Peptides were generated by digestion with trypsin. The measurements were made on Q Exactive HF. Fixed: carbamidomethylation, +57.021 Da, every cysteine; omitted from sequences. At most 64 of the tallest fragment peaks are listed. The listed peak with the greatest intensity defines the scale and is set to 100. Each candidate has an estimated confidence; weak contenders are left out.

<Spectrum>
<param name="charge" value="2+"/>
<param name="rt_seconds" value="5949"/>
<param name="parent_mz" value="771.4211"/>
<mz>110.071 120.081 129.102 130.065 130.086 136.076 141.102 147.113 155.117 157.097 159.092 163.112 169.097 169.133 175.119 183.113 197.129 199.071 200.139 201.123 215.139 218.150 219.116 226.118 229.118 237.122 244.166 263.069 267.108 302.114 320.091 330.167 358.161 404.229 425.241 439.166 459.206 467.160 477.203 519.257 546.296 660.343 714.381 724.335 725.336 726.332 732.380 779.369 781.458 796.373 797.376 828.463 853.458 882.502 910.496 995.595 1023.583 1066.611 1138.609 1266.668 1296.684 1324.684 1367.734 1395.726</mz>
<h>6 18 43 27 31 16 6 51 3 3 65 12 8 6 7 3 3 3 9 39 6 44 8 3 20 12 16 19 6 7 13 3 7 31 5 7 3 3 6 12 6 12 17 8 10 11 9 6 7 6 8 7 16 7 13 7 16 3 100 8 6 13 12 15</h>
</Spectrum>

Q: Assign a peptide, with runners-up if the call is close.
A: DLETVRPVIDWAK - 0.99

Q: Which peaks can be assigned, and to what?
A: y1 147.11, y2 218.15, y3 404.23, y4 519.26, y7 828.46, b2 229.12, b3 358.16, b4 459.21, b6 714.38, b8 910.50, b9 1023.58, b10 1138.61, b11 1324.68, b12 1395.73, y1-H2O 129.10, y1-NH3 130.09, y2-H2O 200.14, y9-NH3 1066.61, y11-NH3 1296.68, a2 201.12, a3 330.17, a8 882.50, a12 1367.73, internal-PV-CO 169.13, internal-PV 197.13, internal-DW 302.11, internal-PVID 425.24, imm. W 159.09

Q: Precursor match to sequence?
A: By calculation the m/z is 771.4197, which means an error of +1.8 ppm.

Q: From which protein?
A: NAD-dependent epimerase/dehydratase domain-containing protein (LOC100795966, I1JFA6), residues 165 to 177.

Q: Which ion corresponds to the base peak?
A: Ion: b10. m/z: 1138.609. Corresponds to the first 10 residues (DLETVRPVID), charge 1+.

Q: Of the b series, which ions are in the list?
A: b2, b3, b4, b6, b8, b9, b10, b11 and b12.